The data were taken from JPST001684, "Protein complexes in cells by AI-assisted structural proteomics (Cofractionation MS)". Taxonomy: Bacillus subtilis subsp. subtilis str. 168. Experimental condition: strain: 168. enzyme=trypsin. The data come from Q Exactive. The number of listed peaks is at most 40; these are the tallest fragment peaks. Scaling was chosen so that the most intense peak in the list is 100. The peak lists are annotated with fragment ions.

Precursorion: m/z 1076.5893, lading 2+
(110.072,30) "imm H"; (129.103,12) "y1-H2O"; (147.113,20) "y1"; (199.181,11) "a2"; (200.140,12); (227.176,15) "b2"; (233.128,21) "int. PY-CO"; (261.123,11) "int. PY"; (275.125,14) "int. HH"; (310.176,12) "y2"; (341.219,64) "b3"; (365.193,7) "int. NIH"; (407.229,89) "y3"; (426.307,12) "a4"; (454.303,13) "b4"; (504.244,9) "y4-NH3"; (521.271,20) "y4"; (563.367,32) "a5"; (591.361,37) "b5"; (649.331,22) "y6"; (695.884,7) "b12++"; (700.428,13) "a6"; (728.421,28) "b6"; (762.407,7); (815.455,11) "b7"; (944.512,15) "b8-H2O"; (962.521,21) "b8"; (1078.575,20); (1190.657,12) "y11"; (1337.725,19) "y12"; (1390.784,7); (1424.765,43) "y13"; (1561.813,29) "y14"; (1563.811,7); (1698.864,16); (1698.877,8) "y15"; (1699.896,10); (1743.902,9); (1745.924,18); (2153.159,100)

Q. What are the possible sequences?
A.
1. IINIHHSFLPAFIGANPYK: 98%

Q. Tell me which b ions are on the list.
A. b2, b3, b4, b5, b6, b7, b8 and b12.

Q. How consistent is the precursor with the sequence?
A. That is an error of +0.5 ppm, since the calculated m/z is 1076.5887.